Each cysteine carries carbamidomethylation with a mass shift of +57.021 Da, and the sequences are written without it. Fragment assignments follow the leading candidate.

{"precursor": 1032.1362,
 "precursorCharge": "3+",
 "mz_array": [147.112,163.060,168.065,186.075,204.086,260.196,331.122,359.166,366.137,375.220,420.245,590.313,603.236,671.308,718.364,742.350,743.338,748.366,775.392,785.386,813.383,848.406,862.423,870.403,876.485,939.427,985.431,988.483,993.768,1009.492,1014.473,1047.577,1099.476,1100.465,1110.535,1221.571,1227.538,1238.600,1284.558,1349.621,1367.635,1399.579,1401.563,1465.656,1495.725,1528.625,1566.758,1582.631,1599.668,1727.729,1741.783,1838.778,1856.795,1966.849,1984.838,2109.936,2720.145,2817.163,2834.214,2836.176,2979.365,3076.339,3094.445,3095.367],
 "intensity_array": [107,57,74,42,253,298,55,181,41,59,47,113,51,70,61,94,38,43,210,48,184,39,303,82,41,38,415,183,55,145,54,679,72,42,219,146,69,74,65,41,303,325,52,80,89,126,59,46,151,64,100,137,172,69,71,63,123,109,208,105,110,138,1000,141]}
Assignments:
ion	m/z
b10	985.431
b14	1399.579
y9	862.423
y13	1367.635
y2	260.196
y11	1110.535
y8	775.392
b8	813.383
b3	359.166
b18	1856.795
b16	1599.668
y12-NH3	1221.571
y10	1009.492
b18-H2O	1838.778
b15	1528.625
b27	2720.145
y5	590.313
y29	2979.365
b28-H2O	2817.163
y1	147.112
b7	742.350
y14	1495.725
b9	870.403
b29-H2O++	1465.656
y12	1238.600
b11	1099.476
b19	1984.838
b6	671.308
b19-H2O	1966.849
b12	1227.538
b13	1284.558
b17	1727.729
y20	2109.936
y7	718.364
y15	1566.758
y3	375.220
int(SQD)	331.122
a8	785.386
b16-NH3	1582.631
y14++	748.366
y13-H2O	1349.621
y16++	848.406
Possible identities:
1. DSRPSQAAGDNQGDEAKEQTFSGGASQDIK | confident
Modified residues: none; Matched intensity: 61%; Bonds covered: 24 of 29; Observed mass: 3093.387 Da

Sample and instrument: The sample was obtained from Cricetulus griseus. Sample conditions: strain: CHO cells; material: cells; extract: membrane fraction. Enzymatic digestion was performed using trypsin. Instrument of acquisition: Q Exactive HF. Fragment peaks have been charge-reduced to 1+ wherever their charge could be determined.